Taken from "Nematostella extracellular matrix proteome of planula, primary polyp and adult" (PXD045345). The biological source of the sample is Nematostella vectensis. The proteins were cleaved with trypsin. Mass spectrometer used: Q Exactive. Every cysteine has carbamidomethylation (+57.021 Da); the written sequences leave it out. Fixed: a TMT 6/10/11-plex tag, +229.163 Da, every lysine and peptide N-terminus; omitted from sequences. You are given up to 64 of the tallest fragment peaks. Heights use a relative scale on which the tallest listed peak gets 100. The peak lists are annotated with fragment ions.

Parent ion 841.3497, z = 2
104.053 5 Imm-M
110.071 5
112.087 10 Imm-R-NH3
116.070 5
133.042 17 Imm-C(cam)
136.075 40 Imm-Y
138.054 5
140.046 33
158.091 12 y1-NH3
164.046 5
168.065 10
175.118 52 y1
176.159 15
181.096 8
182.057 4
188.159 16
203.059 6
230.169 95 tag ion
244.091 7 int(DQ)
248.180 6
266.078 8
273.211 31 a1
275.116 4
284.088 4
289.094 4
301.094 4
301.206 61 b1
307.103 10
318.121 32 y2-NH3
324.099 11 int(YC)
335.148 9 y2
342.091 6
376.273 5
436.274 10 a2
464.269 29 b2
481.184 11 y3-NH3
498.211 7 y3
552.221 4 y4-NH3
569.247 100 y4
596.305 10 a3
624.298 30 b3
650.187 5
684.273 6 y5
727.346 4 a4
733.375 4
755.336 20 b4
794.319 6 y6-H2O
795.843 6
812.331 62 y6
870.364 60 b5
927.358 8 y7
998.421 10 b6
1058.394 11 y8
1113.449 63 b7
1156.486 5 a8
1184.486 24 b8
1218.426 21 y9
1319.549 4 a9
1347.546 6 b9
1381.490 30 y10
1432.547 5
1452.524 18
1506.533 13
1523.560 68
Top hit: AYCMDQDAYCR (firm)
Chemical formula: C66[13C]4H105N18[15N]O23S3
Theoretical neutral mass: 1680.6897 Da
Precursor error: -2.9 ppm
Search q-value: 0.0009
Protein: Uncharacterized protein (NEMVEDRAFT_v1g246192, A7SMG6)
Protein's organism: Nematostella vectensis
Order not shown by the fragments: none